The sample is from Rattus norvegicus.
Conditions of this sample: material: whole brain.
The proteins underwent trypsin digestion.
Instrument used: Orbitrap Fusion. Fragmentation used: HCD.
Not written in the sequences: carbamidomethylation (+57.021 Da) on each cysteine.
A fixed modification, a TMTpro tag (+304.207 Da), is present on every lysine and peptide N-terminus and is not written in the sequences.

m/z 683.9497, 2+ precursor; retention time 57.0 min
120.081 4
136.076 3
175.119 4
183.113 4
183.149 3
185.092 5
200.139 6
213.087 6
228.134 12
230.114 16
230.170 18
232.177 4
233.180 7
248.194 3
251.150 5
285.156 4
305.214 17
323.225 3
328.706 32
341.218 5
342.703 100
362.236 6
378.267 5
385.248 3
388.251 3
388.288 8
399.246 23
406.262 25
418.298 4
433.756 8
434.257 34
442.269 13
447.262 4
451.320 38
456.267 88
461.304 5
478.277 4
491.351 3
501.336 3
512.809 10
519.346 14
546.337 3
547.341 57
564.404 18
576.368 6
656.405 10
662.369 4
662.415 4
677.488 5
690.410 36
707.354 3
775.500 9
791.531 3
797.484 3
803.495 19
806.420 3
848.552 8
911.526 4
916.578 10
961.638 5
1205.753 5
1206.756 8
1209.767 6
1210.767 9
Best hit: TLGNILK
Chance of being right: 80%
Next best: TLGNIIK 20%
Mass alone cannot separate the I and L versions.
What each peak is, assuming the first: 285.156 [internal LGN]; 305.214 [intact tag]; 341.218 [internal NIL]; 378.267 [a1]; 406.262 [b1]; 451.320 [y1]; 491.351 [a2]; 501.336 [b2-H2O]; 519.346 [b2]; 564.404 [y2]; 576.368 [b3]; 662.415 [a4]; 677.488 [y3]; 690.410 [b4]; 775.500 [a5]; 791.531 [y4]; 803.495 [b5]; 848.552 [y5]; 916.578 [b6]; 961.638 [y6]